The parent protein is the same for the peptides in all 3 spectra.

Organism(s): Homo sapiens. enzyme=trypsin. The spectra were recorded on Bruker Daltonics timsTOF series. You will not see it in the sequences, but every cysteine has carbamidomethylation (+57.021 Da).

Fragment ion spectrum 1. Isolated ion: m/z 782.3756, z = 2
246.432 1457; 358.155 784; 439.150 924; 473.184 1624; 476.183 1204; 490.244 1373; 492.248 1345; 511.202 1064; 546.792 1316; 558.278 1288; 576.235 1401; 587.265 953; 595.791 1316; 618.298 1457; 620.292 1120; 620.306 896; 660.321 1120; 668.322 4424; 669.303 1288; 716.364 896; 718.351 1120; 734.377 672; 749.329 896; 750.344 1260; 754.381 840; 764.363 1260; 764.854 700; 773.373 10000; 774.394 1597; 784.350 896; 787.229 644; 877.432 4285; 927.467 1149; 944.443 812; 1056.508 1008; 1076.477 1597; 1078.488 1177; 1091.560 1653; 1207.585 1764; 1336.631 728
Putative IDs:
  EVEDLTKEQSETR	99%
Labelled peaks:
| m/z | ion |
|---|---|
| 358.155 | b3 |
| 473.184 | b4 |
| 492.248 | y4 |
| 620.306 | y5 |
| 668.322 | y11++ |
| 669.303 | b6-H2O |
| 749.329 | y6 |
| 773.373 | prec-H2O++ |
| 877.432 | y7 |
| 944.443 | b8 |
| 1091.560 | y9 |

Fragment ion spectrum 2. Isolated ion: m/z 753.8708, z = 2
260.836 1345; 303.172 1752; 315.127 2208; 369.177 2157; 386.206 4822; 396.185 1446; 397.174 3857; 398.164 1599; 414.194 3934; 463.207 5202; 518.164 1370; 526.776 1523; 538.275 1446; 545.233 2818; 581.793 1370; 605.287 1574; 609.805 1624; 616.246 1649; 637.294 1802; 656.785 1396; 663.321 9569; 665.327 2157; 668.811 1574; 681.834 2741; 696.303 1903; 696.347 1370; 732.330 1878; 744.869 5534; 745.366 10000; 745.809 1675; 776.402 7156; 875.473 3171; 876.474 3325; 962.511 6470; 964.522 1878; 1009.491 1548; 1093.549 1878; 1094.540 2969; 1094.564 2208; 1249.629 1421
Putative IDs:
  QEGVMSVLTVCQR	99%
Labelled peaks:
| m/z | ion |
|---|---|
| 303.172 | y2 |
| 315.127 | b3 |
| 396.185 | b4-H2O |
| 397.174 | b4-NH3 |
| 414.194 | b4 |
| 463.207 | y3 |
| 538.275 | y9-H2O++ |
| 545.233 | b5 |
| 663.321 | y5 |
| 744.869 | prec-H2O++ |
| 745.366 | prec-NH3++ |
| 776.402 | y6 |
| 875.473 | y7 |
| 876.474 | y7 iso1 |
| 962.511 | y8 |
| 1093.549 | y9 |
| 1249.629 | y11 |

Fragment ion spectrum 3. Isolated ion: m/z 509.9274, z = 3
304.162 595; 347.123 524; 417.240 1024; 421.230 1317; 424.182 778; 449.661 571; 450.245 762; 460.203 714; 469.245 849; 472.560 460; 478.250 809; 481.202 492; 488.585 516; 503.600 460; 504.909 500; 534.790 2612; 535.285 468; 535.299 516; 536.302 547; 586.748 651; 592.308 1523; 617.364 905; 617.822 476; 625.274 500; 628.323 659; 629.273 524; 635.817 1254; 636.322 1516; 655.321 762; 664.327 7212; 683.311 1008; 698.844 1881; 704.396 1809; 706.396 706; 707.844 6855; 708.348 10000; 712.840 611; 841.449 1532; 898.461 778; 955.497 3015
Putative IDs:
  LSGSDLGGHSSLLER	99%
Labelled peaks:
| m/z | ion |
|---|---|
| 304.162 | y2 |
| 417.240 | y3 |
| 421.230 | y7++ |
| 460.203 | b5 |
| 469.245 | y9-H2O++ |
| 478.250 | y9++ |
| 534.790 | y10++ |
| 592.308 | y11++ |
| 617.364 | y5 |
| 635.817 | y12++ |
| 636.322 | y12++ iso1 |
| 655.321 | y13-H2O++ |
| 664.327 | y13++ |
| 698.844 | y14-H2O++ |
| 704.396 | y6 |
| 707.844 | y14++ |
| 708.348 | y14++ iso1 |
| 841.449 | y7 |
| 898.461 | y8 |
| 955.497 | y9 |

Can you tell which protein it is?
Pericentrin (PCNT, O95613).